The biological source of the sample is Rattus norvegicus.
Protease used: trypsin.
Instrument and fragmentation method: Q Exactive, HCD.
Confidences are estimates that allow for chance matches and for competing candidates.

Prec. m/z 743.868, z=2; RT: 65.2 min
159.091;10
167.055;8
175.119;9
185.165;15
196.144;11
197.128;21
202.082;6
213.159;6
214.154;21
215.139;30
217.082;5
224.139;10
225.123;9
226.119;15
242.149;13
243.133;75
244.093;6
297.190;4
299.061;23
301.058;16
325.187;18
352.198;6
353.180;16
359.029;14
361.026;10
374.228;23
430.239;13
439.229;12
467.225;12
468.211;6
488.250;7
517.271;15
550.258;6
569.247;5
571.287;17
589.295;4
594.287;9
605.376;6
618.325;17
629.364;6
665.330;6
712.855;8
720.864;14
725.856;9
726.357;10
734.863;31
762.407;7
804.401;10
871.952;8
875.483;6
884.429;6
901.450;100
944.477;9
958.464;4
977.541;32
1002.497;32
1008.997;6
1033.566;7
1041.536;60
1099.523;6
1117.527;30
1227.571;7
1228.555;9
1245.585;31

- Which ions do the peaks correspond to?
  y(8) = 901.450; y(9) = 1002.497; y(11) = 1245.585; parent-H2O++ = 734.863; y(10) = 1117.527; a(2) = 214.154; y(6) = 618.325; b(3)-NH3 = 353.180; y(5) = 517.271; b(2) = 242.149; y(4) = 430.239; b(4)-H2O = 467.225; y(7) = 804.401; imm. W = 159.091; b(2)-H2O = 224.139; b(2)-NH3 = 225.123; y(11)-NH3 = 1228.555; y(1) = 175.119; y(11)-H2O = 1227.571; b(3)-H2O = 352.198; b(4)-NH3 = 468.211; y(8)-NH3 = 884.429; b(6)-H2O = 665.330; internal-QD = 244.093; y(10)-H2O = 1099.523; y(10)-H2O++ = 550.258; internal-DT = 217.082

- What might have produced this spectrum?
  - QLQDTPWTSGPTR	almost certain

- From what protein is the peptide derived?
  E3 ubiquitin-protein ligase TRIM56 (Trim56, A6J044), residues 334 to 346.

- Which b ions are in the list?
  b2.

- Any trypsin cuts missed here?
  No missed sites.